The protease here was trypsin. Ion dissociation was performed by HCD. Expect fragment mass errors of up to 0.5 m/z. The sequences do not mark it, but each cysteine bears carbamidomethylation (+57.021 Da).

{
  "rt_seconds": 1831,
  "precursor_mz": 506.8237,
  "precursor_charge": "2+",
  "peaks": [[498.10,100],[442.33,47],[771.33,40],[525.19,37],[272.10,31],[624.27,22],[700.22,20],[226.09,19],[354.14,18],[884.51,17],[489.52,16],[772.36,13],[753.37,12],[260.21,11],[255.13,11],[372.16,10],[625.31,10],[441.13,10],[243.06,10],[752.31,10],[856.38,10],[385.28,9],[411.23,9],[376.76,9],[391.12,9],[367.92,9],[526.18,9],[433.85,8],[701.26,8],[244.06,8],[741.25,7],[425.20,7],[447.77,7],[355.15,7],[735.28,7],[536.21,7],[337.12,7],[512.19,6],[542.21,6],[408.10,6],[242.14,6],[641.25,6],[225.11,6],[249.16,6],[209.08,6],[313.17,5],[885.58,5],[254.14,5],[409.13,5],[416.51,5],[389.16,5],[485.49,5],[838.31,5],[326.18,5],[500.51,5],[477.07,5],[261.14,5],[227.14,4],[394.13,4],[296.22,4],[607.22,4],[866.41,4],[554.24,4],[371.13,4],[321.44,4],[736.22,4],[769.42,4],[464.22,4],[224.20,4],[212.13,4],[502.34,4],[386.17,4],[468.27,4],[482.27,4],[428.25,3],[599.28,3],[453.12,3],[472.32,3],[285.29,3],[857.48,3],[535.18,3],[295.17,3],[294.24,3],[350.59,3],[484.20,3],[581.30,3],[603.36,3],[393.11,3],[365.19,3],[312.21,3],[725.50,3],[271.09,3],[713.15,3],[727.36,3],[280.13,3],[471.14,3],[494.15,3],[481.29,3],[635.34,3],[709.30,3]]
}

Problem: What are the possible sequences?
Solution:
1. KIAPTIELK, firm, 99%

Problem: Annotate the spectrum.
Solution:
498.10 parent-H2O²⁺
771.33 y(7)
624.27 b(6)
700.22 y(6)
884.51 y(8)
772.36 y(7) isotope
753.37 b(7)
260.21 y(2)
372.16 y(3)-NH3
625.31 b(6) isotope
433.85 b(8)²⁺ or y(8)-H2O²⁺
701.26 y(6) isotope
225.11 b(2)-NH3
313.17 b(3)
885.58 y(8) isotope
389.16 y(3)
295.17 b(3)-H2O
484.20 y(4)-H2O
603.36 y(5)
393.11 b(4)-NH3

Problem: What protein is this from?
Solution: Fe(3+)-citrate-binding protein YfmC (yfmC, O34348), residues 139 to 147.